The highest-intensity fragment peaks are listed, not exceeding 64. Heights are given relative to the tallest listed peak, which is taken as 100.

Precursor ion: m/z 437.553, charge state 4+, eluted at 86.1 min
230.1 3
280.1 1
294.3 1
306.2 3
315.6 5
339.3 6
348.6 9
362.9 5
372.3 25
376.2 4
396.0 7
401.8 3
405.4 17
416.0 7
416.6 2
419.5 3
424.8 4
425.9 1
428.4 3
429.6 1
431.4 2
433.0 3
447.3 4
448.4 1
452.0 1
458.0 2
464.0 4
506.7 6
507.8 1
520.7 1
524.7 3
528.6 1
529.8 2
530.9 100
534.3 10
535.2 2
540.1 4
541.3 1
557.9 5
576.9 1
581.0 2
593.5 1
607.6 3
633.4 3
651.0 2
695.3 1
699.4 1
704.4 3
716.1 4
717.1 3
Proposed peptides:
  [+229.1629]-K[+229.1629]K[+229.1629]VAVSAK[+229.1629] - high
PTMs: a TMT 6/10/11-plex tag on the N-terminus, a TMT 6/10/11-plex tag on K1, a TMT 6/10/11-plex tag on K2 and a TMT 6/10/11-plex tag on K8
Formula: C69[13C]16H151N15[15N]4O18
Calculated monoisotopic mass: 1746.1903 Da
Matched intensity: 27%
Backbone bonds with an ion: 6 of 7
Protein match: Cytosol aminopeptidase (Lap3, Q68FS4)
Species: Rattus norvegicus
Ion assignments: b4^3+ (372.3) | b5^3+ (405.4) | y3 (534.3) | b4^2+ (557.9) | y1 (376.2) | y2 (447.3) | b5^2+ (607.6) | y4 (633.4) | y5 (704.4) | y7^2+ (581.0) | y3 isotope (535.2) | y2 isotope (448.4)

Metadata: The origin of the sample is Rattus norvegicus. Sample conditions: strain: Han Wistar (RjHan:WI); time: 12 weeks on diet; diet: CDAA and CSAA animals mixed in one TMT plex. Protein digestion was performed with trypsin. Instrument: Orbitrap Fusion Lumos; fragmentation: CID. Fragment tolerance: 0.5 m/z.